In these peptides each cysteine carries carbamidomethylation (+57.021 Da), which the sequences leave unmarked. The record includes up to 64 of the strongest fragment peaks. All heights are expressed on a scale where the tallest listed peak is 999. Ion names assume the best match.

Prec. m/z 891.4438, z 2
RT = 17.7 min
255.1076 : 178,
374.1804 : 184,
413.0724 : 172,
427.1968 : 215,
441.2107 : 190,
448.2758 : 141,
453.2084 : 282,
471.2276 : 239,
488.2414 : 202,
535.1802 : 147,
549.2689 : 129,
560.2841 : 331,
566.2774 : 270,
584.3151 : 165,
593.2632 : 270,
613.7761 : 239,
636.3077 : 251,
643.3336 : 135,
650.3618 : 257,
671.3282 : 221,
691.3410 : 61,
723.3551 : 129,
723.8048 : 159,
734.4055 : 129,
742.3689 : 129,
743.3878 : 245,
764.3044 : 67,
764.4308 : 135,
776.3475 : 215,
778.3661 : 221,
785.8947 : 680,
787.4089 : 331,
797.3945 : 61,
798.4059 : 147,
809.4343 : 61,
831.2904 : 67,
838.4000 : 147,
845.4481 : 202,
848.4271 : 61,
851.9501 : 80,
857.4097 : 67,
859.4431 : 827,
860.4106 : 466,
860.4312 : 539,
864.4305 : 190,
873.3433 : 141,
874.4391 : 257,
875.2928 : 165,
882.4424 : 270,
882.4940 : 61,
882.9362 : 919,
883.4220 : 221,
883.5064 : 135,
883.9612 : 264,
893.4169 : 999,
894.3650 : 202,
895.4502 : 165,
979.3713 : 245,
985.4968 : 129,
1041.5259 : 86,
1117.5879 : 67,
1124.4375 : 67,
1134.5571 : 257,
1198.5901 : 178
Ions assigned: y5+ = 650.3618; y6+ = 797.3945; y10+ = 1198.5901; y14++ = 785.8947; b5+ = 471.2276; b6+ = 584.3151; b7+ = 671.3282; b8+ = 742.3689; b9+ = 857.4097; b10+ = 985.4968; b5-H2O+ = 453.2084; precursor-CH4SO++ = 859.4431; precursor-H2O++ = 882.4424; precursor-NH3++ = 882.9362
Assignment: PNSATISADKM[Oxidation]NVVYR
Certainty: confident
Other candidates: -
Mods: oxidation on M11; Calculated mass: 1780.8778 Da; Observed mass: 1780.873 Da; Residues whose order the peaks leave open: P1-N2, S3-T5, N12-R16

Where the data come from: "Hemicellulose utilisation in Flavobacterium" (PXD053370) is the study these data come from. The origin of the sample is Flavobacterium sp. F52. Experimental condition: strain: DSM2064 (UW101); material: whole cells; medium: minimal A medium with xyloglucan. Cleavage enzyme: trypsin. Instrument | Orbitrap Fusion.